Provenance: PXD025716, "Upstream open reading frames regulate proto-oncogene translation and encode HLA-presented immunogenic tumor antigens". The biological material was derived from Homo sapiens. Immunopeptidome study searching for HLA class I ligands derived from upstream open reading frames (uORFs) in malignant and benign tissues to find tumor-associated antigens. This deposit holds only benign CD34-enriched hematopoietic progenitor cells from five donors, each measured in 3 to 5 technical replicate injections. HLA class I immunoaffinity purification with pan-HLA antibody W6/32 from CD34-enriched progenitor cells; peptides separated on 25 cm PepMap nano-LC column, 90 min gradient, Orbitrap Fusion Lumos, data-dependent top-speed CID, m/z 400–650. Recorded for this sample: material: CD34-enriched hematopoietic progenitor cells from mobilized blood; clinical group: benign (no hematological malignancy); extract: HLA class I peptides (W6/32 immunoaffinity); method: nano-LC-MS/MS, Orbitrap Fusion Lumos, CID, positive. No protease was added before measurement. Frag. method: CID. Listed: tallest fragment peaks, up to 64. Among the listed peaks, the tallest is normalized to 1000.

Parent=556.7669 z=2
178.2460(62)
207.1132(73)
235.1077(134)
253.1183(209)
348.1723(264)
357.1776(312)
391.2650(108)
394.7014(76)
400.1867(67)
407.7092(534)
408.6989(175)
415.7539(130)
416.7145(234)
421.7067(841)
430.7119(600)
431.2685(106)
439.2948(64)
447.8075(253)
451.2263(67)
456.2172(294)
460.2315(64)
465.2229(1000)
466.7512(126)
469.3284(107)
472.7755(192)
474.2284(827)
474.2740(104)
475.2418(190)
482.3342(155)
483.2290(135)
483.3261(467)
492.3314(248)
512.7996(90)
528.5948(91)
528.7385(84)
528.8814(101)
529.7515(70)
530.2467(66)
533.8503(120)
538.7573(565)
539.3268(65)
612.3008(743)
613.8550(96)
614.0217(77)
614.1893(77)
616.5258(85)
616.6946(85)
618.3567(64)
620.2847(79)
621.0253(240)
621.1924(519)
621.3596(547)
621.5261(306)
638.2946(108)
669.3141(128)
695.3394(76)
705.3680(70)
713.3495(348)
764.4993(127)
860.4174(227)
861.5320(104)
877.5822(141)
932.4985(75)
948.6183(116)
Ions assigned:
* 253.1183 = y2 +SF
* 400.1867 = y3 +F
* 638.2946 = y5 +HT
* 475.2418 = b4
* 612.3008 = b5 +H
* 713.3495 = b6 +T
* 357.1776 = b6++
* 860.4174 = b7 +F
* 430.7119 = b7++
* 474.2284 = b8++ +S
* 235.1077 = y2-H2O
* 483.2290 = y4-H2O
* 620.2847 = y5-H2O
* 695.3394 = b6-H2O
* 348.1723 = b6-H2O++
* 421.7067 = b7-H2O++
* 465.2229 = b8-H2O++
Suggested sequence: GRNFHTFSF
Confidence in the match: 99%
Formula: C52H69N15O13
Theoretical neutral mass: 1111.5199 Da
Matched intensity: 44%
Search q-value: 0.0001
Source protein: A-kinase anchor protein 17A (AKAP17A, Q02040)
Observed mass: 1111.519 Da